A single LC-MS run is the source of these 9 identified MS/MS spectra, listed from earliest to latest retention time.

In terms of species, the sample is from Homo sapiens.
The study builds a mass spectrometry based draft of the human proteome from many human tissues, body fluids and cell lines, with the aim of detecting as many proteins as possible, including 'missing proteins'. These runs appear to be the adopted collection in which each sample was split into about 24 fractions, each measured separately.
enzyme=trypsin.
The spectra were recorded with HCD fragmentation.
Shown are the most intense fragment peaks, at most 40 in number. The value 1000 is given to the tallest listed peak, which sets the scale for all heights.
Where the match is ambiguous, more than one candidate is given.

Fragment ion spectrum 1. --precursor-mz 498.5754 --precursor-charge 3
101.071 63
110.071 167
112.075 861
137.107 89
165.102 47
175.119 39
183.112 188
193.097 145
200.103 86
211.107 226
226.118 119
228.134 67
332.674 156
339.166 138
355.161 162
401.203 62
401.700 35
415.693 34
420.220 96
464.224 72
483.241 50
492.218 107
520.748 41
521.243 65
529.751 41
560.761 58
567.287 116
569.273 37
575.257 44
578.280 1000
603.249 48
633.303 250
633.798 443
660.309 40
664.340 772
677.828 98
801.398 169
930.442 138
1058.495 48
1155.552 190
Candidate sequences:
1) [+42.0106]-PAQPQEHPFASSR, 0.99
Mods: acetylation on the N-terminus | Elemental formula: C65H96N20O21 | Precursor error: -1.0 ppm | Bond coverage: 10 of 12
Matched peaks: [(101.071, "imm(Q)"), (110.071, "imm(H)"), (112.075, "a1"), (175.119, "y1"), (183.112, "a2"), (193.097, "b2-H2O"), (200.103, "internal AQ"), (211.107, "b2"), (226.118, "internal QP"), (332.674, "y6++"), (339.166, "b3"), (355.161, "internal PQE"), (401.203, "y7++"), (415.693, "b7++"), (420.220, "y4"), (464.224, "b8++"), (492.218, "internal PQEH"), (520.748, "y9-H2O++"), (521.243, "y9-NH3++"), (529.751, "y9++"), (567.287, "y5"), (569.273, "y10-H2O++"), (578.280, "y10++"), (633.303, "y11-H2O++"), (633.798, "y11-NH3++"), (660.309, "b12++"), (664.340, "y6"), (677.828, "y12++"), (801.398, "y7"), (930.442, "y8"), (1058.495, "y9"), (1155.552, "y10")]

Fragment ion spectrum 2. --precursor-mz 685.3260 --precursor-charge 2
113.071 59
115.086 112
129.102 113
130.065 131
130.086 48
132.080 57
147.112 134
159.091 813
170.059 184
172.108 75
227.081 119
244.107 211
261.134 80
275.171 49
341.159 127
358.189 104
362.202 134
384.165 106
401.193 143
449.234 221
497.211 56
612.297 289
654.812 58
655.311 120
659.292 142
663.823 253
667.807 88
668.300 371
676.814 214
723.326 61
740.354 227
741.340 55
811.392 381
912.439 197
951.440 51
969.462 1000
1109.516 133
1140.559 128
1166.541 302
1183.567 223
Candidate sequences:
1) WGR[+0.9840]GTAQYSSQK, 0.99
Mods: citrullination on R3 | Elemental formula: C59H88N18O20 | Precursor error: -3.5 ppm | Bond coverage: 11 of 11
Matched peaks: [(129.102, "y1-H2O"), (130.086, "y1-NH3"), (147.112, "y1"), (159.091, "imm(W)"), (244.107, "b2"), (275.171, "y2"), (362.202, "y3"), (384.165, "b3-NH3"), (401.193, "b3"), (449.234, "y4"), (612.297, "y5"), (676.814, "precursor-NH3++"), (723.326, "y6-NH3"), (740.354, "y6"), (811.392, "y7"), (912.439, "y8"), (969.462, "y9"), (1109.516, "y10-NH3"), (1166.541, "y11-NH3"), (1183.567, "y11")]

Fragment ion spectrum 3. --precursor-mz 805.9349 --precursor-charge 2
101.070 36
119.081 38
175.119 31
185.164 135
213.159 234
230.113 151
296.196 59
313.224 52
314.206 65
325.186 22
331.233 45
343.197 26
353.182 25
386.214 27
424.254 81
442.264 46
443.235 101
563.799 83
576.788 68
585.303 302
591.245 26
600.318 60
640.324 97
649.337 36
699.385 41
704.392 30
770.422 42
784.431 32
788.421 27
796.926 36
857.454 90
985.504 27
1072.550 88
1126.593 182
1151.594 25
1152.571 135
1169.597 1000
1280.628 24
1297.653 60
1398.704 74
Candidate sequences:
1) VLTQPSQSAVR[+0.9840]GGPGR, 0.99
Mods: citrullination on R11 | Elemental formula: C67H115N23O23 | Precursor error: +1.0 ppm | Bond coverage: 12 of 15
Matched peaks: [(101.070, "imm(Q)"), (175.119, "y1"), (185.164, "a2"), (213.159, "b2"), (230.113, "internal TQ"), (296.196, "b3-H2O"), (314.206, "b3"), (325.186, "internal LTQ-H2O"), (343.197, "internal LTQ"), (386.214, "y4"), (424.254, "b4-H2O"), (442.264, "b4"), (443.235, "y5"), (576.788, "y12-NH3++"), (585.303, "y12++"), (600.318, "y6"), (640.324, "y13-H2O++"), (649.337, "y13++"), (699.385, "y7"), (770.422, "y8"), (796.926, "precursor-H2O++"), (857.454, "y9"), (985.504, "y10"), (1072.550, "y11"), (1151.594, "b11-NH3"), (1152.571, "y12-NH3"), (1169.597, "y12"), (1280.628, "y13-NH3"), (1297.653, "y13"), (1398.704, "y14")]

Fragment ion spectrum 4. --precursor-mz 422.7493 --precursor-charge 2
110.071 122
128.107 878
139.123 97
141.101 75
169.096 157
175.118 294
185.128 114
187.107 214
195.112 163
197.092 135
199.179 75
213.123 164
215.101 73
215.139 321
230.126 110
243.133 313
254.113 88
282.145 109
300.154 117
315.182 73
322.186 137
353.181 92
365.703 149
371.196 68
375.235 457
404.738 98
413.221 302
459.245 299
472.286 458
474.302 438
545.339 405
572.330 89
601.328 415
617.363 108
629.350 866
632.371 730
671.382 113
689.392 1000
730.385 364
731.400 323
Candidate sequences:
1) [+42.0106]-LGSAVVTR, 0.99
Mods: acetylation on the N-terminus | Elemental formula: C36H65N11O12 | Precursor error: +3.1 ppm | Bond coverage: 6 of 7
Matched peaks: [(128.107, "a1"), (175.118, "y1"), (185.128, "a2"), (195.112, "b2-H2O"), (213.123, "b2"), (282.145, "b3-H2O"), (300.154, "b3"), (353.181, "b4-H2O"), (371.196, "b4"), (375.235, "y3"), (474.302, "y4"), (545.339, "y5"), (632.371, "y6"), (671.382, "y7-H2O"), (689.392, "y7")]

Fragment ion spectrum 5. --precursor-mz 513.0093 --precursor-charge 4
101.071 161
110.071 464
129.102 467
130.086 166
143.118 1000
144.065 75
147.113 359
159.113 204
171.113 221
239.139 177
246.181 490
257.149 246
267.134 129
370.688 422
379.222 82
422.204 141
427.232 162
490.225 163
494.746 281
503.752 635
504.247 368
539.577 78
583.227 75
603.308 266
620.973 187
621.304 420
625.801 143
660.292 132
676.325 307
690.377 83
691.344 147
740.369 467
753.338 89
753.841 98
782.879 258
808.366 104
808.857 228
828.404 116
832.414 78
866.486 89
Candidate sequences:
1) AVQSVNVTHDAVHAQMDVK, 0.99
Mods: none | Elemental formula: C86H141N27O29S | Precursor error: -1.4 ppm | Bond coverage: 9 of 18
Matched peaks: [(101.071, "imm(Q)"), (110.071, "imm(H)"), (129.102, "y1-H2O"), (130.086, "y1-NH3"), (143.118, "a2"), (147.113, "y1"), (171.113, "b2"), (246.181, "y2"), (625.801, "y11++"), (676.325, "y12++"), (691.344, "y6"), (782.879, "y14++"), (828.404, "y7"), (832.414, "y15++")]

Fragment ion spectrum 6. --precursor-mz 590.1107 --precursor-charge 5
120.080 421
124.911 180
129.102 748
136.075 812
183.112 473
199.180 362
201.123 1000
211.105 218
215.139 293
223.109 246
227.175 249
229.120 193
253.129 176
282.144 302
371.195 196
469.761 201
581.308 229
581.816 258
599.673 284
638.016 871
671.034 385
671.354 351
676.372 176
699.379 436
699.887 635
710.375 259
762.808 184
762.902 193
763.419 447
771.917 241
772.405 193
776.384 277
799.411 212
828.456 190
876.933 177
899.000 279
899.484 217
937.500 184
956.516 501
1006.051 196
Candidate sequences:
1) EVPTTASSYVDSALKPLFQLQSGHKDK, 0.90
Mods: none | Elemental formula: C131H208N34O43 | Precursor error: +1.2 ppm | Bond coverage: 8 of 26
Matched peaks: [(120.080, "imm(F)"), (129.102, "y1-H2O"), (136.075, "imm(Y)"), (201.123, "a2"), (211.105, "b2-H2O"), (229.120, "b2"), (371.195, "internal PTTA"), (599.673, "y16+++"), (638.016, "y17+++"), (671.034, "y18+++"), (671.354, "y6"), (699.379, "y12++"), (699.887, "y12++ M+1"), (763.419, "y13++"), (799.411, "y7"), (899.000, "y16++"), (956.516, "y17++"), (1006.051, "y18++")]

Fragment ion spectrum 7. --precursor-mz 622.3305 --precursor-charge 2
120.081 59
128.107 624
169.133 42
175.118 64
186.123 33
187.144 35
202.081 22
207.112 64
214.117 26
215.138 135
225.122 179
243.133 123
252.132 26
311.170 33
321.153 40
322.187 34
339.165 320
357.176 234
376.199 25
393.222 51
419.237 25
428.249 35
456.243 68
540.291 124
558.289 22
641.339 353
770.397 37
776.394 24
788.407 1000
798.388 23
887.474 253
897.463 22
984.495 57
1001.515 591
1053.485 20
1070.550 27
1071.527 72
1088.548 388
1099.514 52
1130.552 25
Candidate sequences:
1) [+42.0106]-ISNVFTFAFR, 0.99
Mods: acetylation on the N-terminus | Elemental formula: C60H86N14O15 | Precursor error: +5.4 ppm | Bond coverage: 9 of 9
Matched peaks: [(120.081, "imm(F)"), (128.107, "a1"), (175.118, "y1"), (186.123, "internal NV-CO"), (202.081, "internal SN"), (214.117, "internal NV"), (215.138, "a2"), (225.122, "b2-H2O"), (243.133, "b2"), (322.187, "y2"), (339.165, "b3-H2O"), (357.176, "b3"), (376.199, "y3-NH3"), (393.222, "y3"), (428.249, "a4"), (456.243, "b4"), (540.291, "y4"), (641.339, "y5"), (770.397, "y6-H2O"), (788.407, "y6"), (887.474, "y7"), (984.495, "y8-NH3"), (1001.515, "y8"), (1071.527, "y9-NH3"), (1088.548, "y9")]

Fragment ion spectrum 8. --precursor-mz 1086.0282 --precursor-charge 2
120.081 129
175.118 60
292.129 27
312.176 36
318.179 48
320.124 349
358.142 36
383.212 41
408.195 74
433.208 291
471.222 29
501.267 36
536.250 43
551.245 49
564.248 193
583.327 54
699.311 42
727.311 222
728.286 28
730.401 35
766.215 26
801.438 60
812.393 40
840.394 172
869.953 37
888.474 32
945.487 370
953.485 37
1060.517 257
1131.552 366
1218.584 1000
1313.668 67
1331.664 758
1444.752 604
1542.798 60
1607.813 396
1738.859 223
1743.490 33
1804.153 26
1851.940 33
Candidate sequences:
1) DGFLMYLLSADGSAFSLAHR, 0.99
Mods: none | Elemental formula: C98H147N25O29S | Precursor error: -4.5 ppm | Bond coverage: 16 of 19
Matched peaks: [(120.081, "imm(F)"), (175.118, "y1"), (292.129, "a3"), (312.176, "y2"), (318.179, "internal GFL"), (320.124, "b3"), (383.212, "y3"), (408.195, "internal LMY"), (433.208, "b4"), (536.250, "a5"), (564.248, "b5"), (583.327, "y5"), (699.311, "a6"), (727.311, "b6"), (730.401, "y6"), (801.438, "y7"), (840.394, "b7"), (888.474, "y8"), (945.487, "y9"), (953.485, "b8"), (1060.517, "y10"), (1131.552, "y11"), (1218.584, "y12"), (1313.668, "y13-H2O"), (1331.664, "y13"), (1444.752, "y14"), (1607.813, "y15"), (1738.859, "y16"), (1851.940, "y17")]

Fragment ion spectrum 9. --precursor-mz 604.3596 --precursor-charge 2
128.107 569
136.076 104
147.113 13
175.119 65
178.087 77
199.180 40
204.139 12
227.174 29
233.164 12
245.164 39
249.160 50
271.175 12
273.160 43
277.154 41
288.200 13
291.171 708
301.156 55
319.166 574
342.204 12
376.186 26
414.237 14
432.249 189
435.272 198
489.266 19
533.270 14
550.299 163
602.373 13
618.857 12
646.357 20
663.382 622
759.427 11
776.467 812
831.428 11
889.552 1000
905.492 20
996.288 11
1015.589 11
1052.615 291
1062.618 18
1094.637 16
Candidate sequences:
1) [+42.0106]-LYLILDFLR, 0.99
Mods: acetylation on the N-terminus | Elemental formula: C60H94N12O14 | Precursor error: +2.8 ppm | Bond coverage: 8 of 8
Matched peaks: [(128.107, "a1"), (136.076, "imm(Y)"), (175.119, "y1"), (199.180, "internal LI-CO"), (227.174, "internal LI"), (249.160, "internal YL-CO"), (271.175, "y2-NH3"), (277.154, "internal YL"), (288.200, "y2"), (291.171, "a2"), (301.156, "b2-H2O"), (319.166, "b2"), (342.204, "internal ILD"), (376.186, "internal LDF"), (414.237, "b3-H2O"), (432.249, "b3"), (435.272, "y3"), (533.270, "y4-NH3"), (550.299, "y4"), (646.357, "y5-NH3"), (663.382, "y5"), (776.467, "y6"), (889.552, "y7"), (1015.589, "b8-H2O"), (1052.615, "y8")]